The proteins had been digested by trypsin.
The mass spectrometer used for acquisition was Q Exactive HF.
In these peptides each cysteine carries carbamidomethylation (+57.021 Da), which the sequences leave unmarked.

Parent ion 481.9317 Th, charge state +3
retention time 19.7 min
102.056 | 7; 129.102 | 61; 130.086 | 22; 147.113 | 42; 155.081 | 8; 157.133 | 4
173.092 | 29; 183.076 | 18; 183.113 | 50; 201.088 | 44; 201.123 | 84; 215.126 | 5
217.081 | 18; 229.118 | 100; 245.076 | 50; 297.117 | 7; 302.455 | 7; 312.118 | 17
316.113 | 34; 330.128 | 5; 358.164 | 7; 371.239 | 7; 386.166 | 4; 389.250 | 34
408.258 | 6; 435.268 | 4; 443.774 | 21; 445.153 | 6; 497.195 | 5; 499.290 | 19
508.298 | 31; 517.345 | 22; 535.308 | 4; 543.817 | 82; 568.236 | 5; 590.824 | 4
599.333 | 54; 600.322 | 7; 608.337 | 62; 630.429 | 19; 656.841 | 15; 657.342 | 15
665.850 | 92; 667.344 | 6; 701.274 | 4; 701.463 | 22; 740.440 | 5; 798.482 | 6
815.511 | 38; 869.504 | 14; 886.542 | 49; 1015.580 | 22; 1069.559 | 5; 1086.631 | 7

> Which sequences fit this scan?
1. LDEAEANALKGGKK	very strong, 99%

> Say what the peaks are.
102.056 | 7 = imm. E; 129.102 | 61 = y_1-H2O; 130.086 | 22 = y_1-NH3; 147.113 | 42 = y_1; 155.081 | 8 = unknown; 157.133 | 4 = unknown
173.092 | 29 = internal EA-CO; 183.076 | 18 = internal EA-H2O; 183.113 | 50 = unknown; 201.088 | 44 = internal EA; 201.123 | 84 = a_2; 215.126 | 5 = unknown
217.081 | 18 = internal DE-CO; 229.118 | 100 = b_2; 245.076 | 50 = internal DE; 297.117 | 7 = unknown; 302.455 | 7 = unknown; 312.118 | 17 = internal EAE-H2O
316.113 | 34 = internal DEA; 330.128 | 5 = internal EAE; 358.164 | 7 = b_3; 371.239 | 7 = y_4-H2O; 386.166 | 4 = internal AEAN; 389.250 | 34 = y_4
408.258 | 6 = y_8(2+); 435.268 | 4 = unknown; 443.774 | 21 = y_9(2+); 445.153 | 6 = internal DEAE; 497.195 | 5 = unknown; 499.290 | 19 = y_10-H2O(2+)
508.298 | 31 = y_10(2+); 517.345 | 22 = y_5; 535.308 | 4 = y_11-NH3(2+); 543.817 | 82 = y_11(2+); 568.236 | 5 = unknown; 590.824 | 4 = unknown
599.333 | 54 = y_12-H2O(2+); 600.322 | 7 = unknown; 608.337 | 62 = y_12(2+); 630.429 | 19 = y_6; 656.841 | 15 = y_13-H2O(2+); 657.342 | 15 = y_13-NH3(2+)
665.850 | 92 = y_13(2+); 667.344 | 6 = unknown; 701.274 | 4 = unknown; 701.463 | 22 = y_7; 740.440 | 5 = unknown; 798.482 | 6 = y_8-NH3
815.511 | 38 = y_8; 869.504 | 14 = unknown; 886.542 | 49 = y_9; 1015.580 | 22 = y_10; 1069.559 | 5 = unknown; 1086.631 | 7 = y_11

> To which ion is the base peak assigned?
That peak, m/z 229.118, is b_2: the first 2 residues (LD), charge 1+.

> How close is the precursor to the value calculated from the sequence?
Calculated m/z: 481.9316; error: +0.3 ppm.

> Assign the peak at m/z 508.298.
mz=508.298; ion=y_10(2+); description=the last 10 residues (EANALKGGKK), charge 2+